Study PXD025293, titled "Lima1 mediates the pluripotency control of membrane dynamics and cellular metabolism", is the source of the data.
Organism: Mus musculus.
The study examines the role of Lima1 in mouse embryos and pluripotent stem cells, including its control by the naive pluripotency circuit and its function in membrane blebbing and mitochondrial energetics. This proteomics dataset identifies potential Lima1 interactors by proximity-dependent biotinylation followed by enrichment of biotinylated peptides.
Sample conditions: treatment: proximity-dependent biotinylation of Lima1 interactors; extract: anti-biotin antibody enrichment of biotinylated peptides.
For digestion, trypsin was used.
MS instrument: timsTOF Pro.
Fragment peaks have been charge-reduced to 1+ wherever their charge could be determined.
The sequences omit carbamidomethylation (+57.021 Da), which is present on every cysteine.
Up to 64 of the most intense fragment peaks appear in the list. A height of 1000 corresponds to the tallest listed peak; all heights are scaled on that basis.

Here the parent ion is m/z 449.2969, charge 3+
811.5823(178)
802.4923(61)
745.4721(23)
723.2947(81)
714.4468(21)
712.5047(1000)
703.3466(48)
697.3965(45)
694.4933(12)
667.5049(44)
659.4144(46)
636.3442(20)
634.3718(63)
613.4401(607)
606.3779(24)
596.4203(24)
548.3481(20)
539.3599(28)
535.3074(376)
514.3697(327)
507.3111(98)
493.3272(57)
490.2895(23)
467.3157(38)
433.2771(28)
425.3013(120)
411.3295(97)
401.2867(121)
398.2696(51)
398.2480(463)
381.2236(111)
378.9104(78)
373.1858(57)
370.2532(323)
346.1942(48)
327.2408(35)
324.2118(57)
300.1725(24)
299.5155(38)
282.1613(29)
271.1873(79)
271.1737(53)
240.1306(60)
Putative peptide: RAAVHVVVLLLR [high]
Modified residues: none
Mass error: -2.2 ppm
Explained intensity: 75%
Bonds covered: 6 of 11
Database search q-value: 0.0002
Protein: Transport and Golgi organization protein 6 homolog (Tango6, Q8C3S2)
Location: 1002-1013
Protein's organism: Mus musculus
Measured neutral mass: 1344.869 Da
Order taken from the database: R1-V4, L10-R12
Marked peaks: 712.5047: y6+ | 613.4401: y5+ | 398.2480: b4+ | 535.3074: b5+ | 514.3697: y4+ | 370.2532: a4+ | 811.5823: y7+ | 401.2867: y3+ | 381.2236: b4-NH3+ | 507.3111: a5+ | 271.1873: a3+ | 634.3718: b6+ | 271.1737: y2-NH3+ | 282.1613: b3-NH3+ | 596.4203: y5-NH3+ | 606.3779: a6+